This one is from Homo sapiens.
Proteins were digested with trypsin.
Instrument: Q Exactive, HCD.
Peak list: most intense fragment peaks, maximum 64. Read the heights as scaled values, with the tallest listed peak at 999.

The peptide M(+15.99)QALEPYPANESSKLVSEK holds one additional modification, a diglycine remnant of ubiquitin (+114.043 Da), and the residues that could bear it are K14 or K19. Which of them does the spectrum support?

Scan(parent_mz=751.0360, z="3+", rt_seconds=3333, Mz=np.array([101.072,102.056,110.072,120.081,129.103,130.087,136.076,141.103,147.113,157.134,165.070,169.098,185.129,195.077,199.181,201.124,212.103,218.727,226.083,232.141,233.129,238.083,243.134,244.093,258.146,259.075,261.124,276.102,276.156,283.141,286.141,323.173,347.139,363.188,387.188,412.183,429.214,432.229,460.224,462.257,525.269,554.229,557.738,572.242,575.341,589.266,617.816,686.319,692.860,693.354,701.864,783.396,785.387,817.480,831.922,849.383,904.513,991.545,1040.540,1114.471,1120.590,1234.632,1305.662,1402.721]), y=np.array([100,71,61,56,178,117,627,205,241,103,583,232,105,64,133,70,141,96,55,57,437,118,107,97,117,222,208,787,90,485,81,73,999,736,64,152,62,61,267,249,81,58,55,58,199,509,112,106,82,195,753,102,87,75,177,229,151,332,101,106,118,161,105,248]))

The modification is placed on K14, which gives M(+15.99)QALEPYPANESSK(+114.04)LVSEK. A modification at K14 accounts for y1 at 147.113, y3 at 363.188 and y4 at 462.257, whereas one at K19 does not.

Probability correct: 0.99
Marked peaks: imm Q (101.072), imm E (102.056), y1-H2O (129.103), y1-NH3 (130.087), imm Y (136.076), internal PA-CO (141.103), y1 (147.113), internal AL-CO (157.134), internal PA (169.098), internal AL (185.129), b2-CH4SO (212.103), internal NE-H2O (226.083), internal PY-CO (233.129), internal LE (243.134), internal NE (244.093), y2-H2O (258.146), b2-NH3 (259.075), internal PY (261.124), b2 (276.102), y2 (276.156), b3-CH4SO (283.141), b3 (347.139), y3 (363.188), internal PANE (412.183), internal PYPA (429.214), a4 (432.229), b4 (460.224), y4 (462.257), b5-CH4SO (525.269), b5-NH3 (572.242), y5 (575.341), b5 (589.266), y10^2 (617.816), b6 (686.319), y12-H2O^2 (692.860), y12-NH3^2 (693.354), y12^2 (701.864), y13^2 (783.396), b7-CH4SO (785.387), y6 (817.480), y14^2 (831.922), b7 (849.383), y7 (904.513), y8 (991.545), y9 (1120.590), y10 (1234.632), y11 (1305.662), y12 (1402.721)